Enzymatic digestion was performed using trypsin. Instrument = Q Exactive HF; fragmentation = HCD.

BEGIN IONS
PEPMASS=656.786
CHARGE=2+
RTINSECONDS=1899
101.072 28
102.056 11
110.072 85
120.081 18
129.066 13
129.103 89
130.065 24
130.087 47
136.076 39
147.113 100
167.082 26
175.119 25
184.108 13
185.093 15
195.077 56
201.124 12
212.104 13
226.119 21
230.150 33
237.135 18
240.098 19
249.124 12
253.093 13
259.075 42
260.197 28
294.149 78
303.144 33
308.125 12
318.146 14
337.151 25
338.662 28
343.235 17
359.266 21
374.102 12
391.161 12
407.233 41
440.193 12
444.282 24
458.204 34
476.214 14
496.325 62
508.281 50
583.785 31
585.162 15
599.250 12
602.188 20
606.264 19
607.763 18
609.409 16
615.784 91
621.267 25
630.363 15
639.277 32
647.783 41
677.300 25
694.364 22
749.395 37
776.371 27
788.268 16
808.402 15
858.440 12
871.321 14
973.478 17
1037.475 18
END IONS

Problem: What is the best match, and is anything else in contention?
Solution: QM[Oxidation]DNNWTLM[Oxidation]K
How sure: 99%
Other possibilities: none close

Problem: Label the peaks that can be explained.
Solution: 101.072 = a1, 129.103 = y1-18, 130.087 = y1-17, 147.113 = y1, 212.104 = b2-64, 230.150 = y2-64, 259.075 = b2-17, 294.149 = y2, 343.235 = y3-64, 374.102 = b3-17, 407.233 = y3, 444.282 = y4-64, 508.281 = y4, 602.188 = b5-17, 630.363 = y5-64, 647.783 = prec-18(2+), 694.364 = y5, 788.268 = b6-17, 808.402 = y6, 973.478 = y8-64, 1037.475 = y8